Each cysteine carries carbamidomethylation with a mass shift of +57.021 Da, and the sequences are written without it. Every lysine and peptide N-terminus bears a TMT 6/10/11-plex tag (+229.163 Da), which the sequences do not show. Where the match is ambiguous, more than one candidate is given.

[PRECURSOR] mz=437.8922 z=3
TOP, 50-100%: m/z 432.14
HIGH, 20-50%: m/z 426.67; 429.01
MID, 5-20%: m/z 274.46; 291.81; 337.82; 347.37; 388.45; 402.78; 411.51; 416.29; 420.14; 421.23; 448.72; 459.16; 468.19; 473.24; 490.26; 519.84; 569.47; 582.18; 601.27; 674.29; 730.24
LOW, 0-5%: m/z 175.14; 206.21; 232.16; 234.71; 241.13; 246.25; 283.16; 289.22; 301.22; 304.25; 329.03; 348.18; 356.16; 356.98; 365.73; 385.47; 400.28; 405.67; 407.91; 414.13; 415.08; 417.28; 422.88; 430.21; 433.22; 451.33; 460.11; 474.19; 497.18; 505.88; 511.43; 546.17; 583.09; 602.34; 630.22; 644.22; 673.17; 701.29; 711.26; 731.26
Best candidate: AN(+0.98)GQENGHVR
Conf.: 95%
Modified residues: deamidation on N2; Precursor mass error: +1.3 ppm; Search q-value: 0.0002; Protein: MARCKS-related protein (Marcksl1, P28667); Residues: 26-35; Organism: Mus musculus; Neutral mass: 1310.655 Da; Residues the ladder does not order: G7-V9
Interpreted peaks: 175.14 -> y1, 468.19 -> y4, 582.18 -> y5, 291.81 -> y5 2+, 711.26 -> y6, 420.14 -> y7 2+, 448.72 -> y8 2+, 301.22 -> b1, 416.29 -> b2, 473.24 -> b3, 601.27 -> b4, 730.24 -> b5, 432.14 -> prec-H2O 3+, 417.28 -> b2 13C, 474.19 -> b3 13C, 583.09 -> y5 13C, 602.34 -> b4 13C, 731.26 -> b5 13C

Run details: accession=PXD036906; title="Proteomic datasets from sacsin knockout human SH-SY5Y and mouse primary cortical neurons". The analysed material came from Mus musculus. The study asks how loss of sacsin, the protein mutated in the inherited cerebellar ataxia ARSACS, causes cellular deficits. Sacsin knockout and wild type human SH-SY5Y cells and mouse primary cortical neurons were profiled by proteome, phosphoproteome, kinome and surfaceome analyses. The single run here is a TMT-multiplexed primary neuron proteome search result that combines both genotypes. Digested with trypsin. Ions fragmented via CID. MS2 resolution: low (0.5 m/z tolerance).